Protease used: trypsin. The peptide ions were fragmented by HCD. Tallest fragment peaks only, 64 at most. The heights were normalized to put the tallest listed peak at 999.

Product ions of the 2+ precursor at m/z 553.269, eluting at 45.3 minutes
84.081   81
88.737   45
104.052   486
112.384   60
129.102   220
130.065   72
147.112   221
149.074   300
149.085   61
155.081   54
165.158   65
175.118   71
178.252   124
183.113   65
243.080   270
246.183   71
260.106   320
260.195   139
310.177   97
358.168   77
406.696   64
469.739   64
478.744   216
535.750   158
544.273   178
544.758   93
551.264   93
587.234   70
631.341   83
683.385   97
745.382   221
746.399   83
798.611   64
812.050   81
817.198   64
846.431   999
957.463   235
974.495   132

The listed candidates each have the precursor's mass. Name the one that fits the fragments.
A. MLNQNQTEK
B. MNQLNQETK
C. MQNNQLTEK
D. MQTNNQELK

Answer: D, MQTNNQELK. Matched b and y fragment ions: 2 for A, 2 for B, 4 for C and 7 for D.

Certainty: 99%
Annotation: Imm-K-NH3 at 84.081, Imm-M at 104.052, y1-H2O at 129.102, y1 at 147.112, b2-NH3 at 243.080, b2 at 260.106, y2 at 260.195, y8-H2O++ at 478.744, parent-NH3++ at 544.758, y5 at 631.341, y6 at 745.382, y7 at 846.431, y8-NH3 at 957.463, y8 at 974.495